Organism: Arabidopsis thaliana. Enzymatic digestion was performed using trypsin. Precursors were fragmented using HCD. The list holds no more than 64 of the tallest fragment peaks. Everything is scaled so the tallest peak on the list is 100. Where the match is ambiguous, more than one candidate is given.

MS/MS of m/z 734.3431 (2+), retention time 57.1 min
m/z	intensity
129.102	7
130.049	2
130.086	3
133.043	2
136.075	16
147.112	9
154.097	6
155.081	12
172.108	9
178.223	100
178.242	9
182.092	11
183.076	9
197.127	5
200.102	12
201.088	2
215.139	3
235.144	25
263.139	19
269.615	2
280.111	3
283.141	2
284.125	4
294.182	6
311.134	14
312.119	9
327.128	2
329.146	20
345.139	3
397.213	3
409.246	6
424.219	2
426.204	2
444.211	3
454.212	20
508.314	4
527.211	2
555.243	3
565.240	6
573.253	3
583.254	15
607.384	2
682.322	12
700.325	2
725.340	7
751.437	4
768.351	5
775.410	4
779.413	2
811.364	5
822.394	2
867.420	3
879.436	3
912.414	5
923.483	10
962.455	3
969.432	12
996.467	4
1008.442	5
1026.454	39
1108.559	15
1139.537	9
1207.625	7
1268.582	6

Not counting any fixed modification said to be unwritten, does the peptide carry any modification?
Yes. Reportable: carbamidomethylation on C11.

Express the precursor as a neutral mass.
1466.672 Da [(m/z − 1.00728) × 2].

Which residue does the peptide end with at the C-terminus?
Lysine [K].

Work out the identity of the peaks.
147.112 [y_1 +K], 294.182 [y_2 +F], 454.212 [y_3 +C(+57.02)], 583.254 [y_4 +E], 682.322 [y_5 +V], 811.364 [y_6 +E], 912.414 [y_7 +T], 969.432 [y_8 +G], 1026.454 [y_9 +G], 1139.537 [y_10 +I], 1268.582 [y_11 +E], 200.102 [b_2 +QA], 329.146 [b_3 +E], 129.102 [y_1-H2O], 130.086 [y_1-NH3], 565.240 [y_4-H2O], 1008.442 [y_9-H2O], 182.092 [b_2-H2O], 183.076 [b_2-NH3], 311.134 [b_3-H2O], 312.119 [b_3-NH3], 424.219 [b_4-H2O], 768.351 [b_8-H2O], 867.420 [b_9-H2O], 996.467 [b_10-H2O], 172.108 [a_2], 725.340 [precursor-H2O 2+], 201.088 [internal AE], 345.139 [internal GGTE], 133.043 [Imm-C(cam)]

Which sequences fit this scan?
QAEIGGTEVEC(+57.02)FK 99%

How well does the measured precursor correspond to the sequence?
Against the calculated m/z of 734.3428, the error is +0.3 ppm.

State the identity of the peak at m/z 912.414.
The peak at m/z 912.414 belongs to y_7, i.e. the last 7 residues (TEVECFK), charge 1+.

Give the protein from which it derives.
Cell division cycle 5-like protein (CDC5, P92948), residues 742 to 754 (other genes whose proteins hold it: 1).